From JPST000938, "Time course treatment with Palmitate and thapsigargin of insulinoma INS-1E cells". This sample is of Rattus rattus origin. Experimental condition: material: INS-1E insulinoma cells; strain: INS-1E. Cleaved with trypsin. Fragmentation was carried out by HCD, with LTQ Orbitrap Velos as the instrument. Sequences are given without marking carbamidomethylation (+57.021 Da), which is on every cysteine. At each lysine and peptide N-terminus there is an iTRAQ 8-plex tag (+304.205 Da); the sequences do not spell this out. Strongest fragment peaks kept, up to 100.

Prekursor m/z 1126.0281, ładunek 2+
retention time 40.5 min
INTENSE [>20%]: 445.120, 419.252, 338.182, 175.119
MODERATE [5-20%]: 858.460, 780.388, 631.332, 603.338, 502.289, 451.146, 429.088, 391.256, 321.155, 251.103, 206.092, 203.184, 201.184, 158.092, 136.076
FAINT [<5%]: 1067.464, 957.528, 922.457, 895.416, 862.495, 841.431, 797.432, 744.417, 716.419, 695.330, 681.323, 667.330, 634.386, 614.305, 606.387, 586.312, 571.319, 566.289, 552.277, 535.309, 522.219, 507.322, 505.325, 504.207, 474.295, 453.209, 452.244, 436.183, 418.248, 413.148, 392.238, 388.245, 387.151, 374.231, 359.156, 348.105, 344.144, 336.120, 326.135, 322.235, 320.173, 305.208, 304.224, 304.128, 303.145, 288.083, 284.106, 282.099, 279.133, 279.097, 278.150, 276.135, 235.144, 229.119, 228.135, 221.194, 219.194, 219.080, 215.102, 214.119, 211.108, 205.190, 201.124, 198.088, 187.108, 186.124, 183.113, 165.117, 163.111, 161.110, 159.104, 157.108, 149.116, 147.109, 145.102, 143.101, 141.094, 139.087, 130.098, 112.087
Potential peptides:
- NM(ox)ELNVYGDDVEVDYR: 99%
Formula: C89[13C]7H147N24[15N]O35S | Explained intensity: 62% | Bonds covered: 12 of 15 | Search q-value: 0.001
Ions assigned: immonium R-NH3 (112.09); immonium Y (136.08); y1-H2O (157.11); y1-NH3 (158.09); y1 (175.12); internal NV-CO (186.12); internal DV-CO (187.11); internal VE-CO (201.12); internal VE-H2O (211.11); internal NV (214.12); internal DV (215.10); internal LN (228.14); internal VE (229.12); internal DY-CO (251.10); internal DY (279.10); internal GDD (288.08); cleaved tag (305.21); y2-H2O (320.17); y2-NH3 (321.16); internal DVE-H2O (326.14); internal YGD (336.12); y2 (338.18); internal DVE (344.14); internal GDDV (387.15); a1 (391.26); b1 (419.25); y3-NH3 (436.18); internal YGDD (451.15); y3 (453.21); b2-CH4SO (502.29); internal M(ox)ELN (504.21); y4 (552.28); b2 (566.29); b3-CH4SO (631.33); y5 (681.32); b3 (695.33); b4-CH4SO (744.42); y6 (780.39); b5-CH4SO (858.46); y7 (895.42); b5 (922.46); b6-CH4SO (957.53); y9 (1067.46)